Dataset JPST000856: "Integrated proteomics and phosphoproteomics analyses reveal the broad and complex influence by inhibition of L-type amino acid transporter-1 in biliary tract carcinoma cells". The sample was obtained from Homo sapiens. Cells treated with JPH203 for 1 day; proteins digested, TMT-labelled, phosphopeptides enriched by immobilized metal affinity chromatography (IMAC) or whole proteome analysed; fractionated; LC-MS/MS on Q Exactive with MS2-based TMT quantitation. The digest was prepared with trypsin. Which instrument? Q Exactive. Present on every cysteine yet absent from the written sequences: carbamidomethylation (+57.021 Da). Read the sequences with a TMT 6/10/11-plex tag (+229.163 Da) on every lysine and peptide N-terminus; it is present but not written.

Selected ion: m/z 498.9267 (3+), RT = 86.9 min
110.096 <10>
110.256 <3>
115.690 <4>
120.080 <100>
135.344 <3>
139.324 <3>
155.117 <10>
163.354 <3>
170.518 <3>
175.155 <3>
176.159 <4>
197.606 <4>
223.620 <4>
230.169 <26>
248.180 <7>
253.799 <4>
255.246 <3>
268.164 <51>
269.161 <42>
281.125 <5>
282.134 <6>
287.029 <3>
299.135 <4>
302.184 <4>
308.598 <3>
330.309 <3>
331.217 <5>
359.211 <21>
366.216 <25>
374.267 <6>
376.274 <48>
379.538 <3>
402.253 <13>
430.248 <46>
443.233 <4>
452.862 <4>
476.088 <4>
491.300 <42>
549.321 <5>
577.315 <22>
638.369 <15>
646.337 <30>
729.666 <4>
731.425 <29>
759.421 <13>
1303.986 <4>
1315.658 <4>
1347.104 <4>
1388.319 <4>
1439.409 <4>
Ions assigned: y_1 +K (376.274); y_2 +D (491.300); y_3 +F (638.369); b_1 +E (359.211); b_2 +A (430.248); b_3 +F (577.315); b_4-H3PO4 (646.337); b_5-H3PO4 (759.421); a_1 (331.217); a_2 (402.253); a_3 (549.321); imm F (120.080); intact tag (230.169)
Best candidate: EAFS[Phospho]LFDK
Probability correct: 99%
Molecular formula: C61[13C]8H106N11[15N]2O21P | Calculated monoisotopic mass: 1493.7573 Da | Matched intensity: 57% | Bond coverage: 6 of 7 | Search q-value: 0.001 | Observed mass: 1493.758 Da | Residues the ladder does not order: S4-L5